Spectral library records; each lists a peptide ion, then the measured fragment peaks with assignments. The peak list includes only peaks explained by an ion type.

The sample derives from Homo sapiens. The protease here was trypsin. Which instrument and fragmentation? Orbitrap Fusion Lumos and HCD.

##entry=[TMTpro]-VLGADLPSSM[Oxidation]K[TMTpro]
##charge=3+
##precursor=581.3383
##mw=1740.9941
|Product m/z|I(rel)|annotation|
|-----|-----|-----|
|157.0969|6|internal-PS-CO|
|185.0917|6|internal-PS|
|267.6820|5|y2-CH4SO²⁺|
|299.6812|6|y2²⁺|
|305.2141|7|whole tag|
|343.1974|4|y3²⁺|
|357.1766|5|internal-LGAD|
|403.2406|7|y5-CH4SO²⁺|
|404.2830|19|b1|
|435.2398|36|y5²⁺|
|451.3203|42|y1|
|517.3674|13|b2|
|534.3575|13|y2-CH4SO|
|574.3887|10|b3|
|598.3557|17|y2|
|621.3897|9|y3-CH4SO|
|645.4261|9|b4|
|685.3876|12|y3|
|708.4213|12|y4-CH4SO|
|760.4530|100|b5|
|772.4197|14|y4|
|805.4756|16|y5-CH4SO|
|845.5427|7|a6|
|869.4727|12|y5|
|873.5366|30|b6|
$$$$
ID confidence: firm, 99%

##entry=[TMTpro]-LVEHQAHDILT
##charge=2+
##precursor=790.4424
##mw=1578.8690
|Product m/z|I(rel)|annotation|
|-----|-----|-----|
|110.0714|5|imm. H|
|324.1303|6|internal-AHD|
|366.1773|4|internal-VEH|
|418.2991|4|b1|
|437.2148|3|internal-AHDI|
|452.1884|2|internal-QAHD|
|456.2675|16|b5²⁺|
|491.7861|14|b6²⁺|
|517.3677|4|b2|
|560.3157|9|b7²⁺|
|598.3200|3|y5|
|608.8243|3|b8-H2O²⁺|
|609.3158|4|b8-NH3²⁺|
|617.8292|100|b8²⁺|
|646.4100|10|b3|
|674.3712|24|b9²⁺|
|730.9126|7|b10²⁺|
|755.4741|3|a4|
|783.4690|10|b4|
|911.5275|12|b5|
|982.5642|14|b6|
$$$$
ID confidence: firm, 99%